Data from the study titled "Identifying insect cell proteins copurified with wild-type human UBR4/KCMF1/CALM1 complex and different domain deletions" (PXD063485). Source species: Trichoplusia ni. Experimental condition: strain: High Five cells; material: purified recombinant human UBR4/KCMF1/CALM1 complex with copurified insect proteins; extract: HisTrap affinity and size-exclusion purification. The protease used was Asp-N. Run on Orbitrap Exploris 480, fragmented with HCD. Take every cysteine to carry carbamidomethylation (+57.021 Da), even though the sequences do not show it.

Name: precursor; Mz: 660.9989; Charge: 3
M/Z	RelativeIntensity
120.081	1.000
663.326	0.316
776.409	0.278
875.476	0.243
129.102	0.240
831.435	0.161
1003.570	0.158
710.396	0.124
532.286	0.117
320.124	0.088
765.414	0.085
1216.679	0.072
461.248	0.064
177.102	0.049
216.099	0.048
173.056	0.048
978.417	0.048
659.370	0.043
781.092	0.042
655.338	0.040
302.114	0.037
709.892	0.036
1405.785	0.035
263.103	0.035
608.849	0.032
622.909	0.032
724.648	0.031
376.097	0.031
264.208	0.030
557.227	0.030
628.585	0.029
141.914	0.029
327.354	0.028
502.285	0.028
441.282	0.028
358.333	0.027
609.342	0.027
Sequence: DGFDQTTNVKVIMATNRA
Estimated confidence: 99%
PTMs: none; Calculated monoisotopic mass: 1979.9735 Da; Mass error: +0.7 ppm; Bond coverage: 11 of 17; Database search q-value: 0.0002; From protein: 26S proteasome regulatory subunit 6B (LOC113496212, A0A7E5VS51); Location: 294-311; Species: Trichoplusia ni; Measured neutral mass: 1979.975 Da
Marked peaks: y4 (461.25); y5 (532.29); y6 (663.33); y7 (776.41); y8 (875.48); y9 (1003.57); y9^2 (502.29); y11 (1216.68); y11^2 (608.85); y12^2 (659.37); y13^2 (709.89); y15^2 (831.44); b2 (173.06); b3 (320.12); b9 (978.42); y14-NH3^2 (765.41); b3-H2O (302.11); int TN (216.10); int FD (263.10); int NVKV (441.28); F immonium (120.08)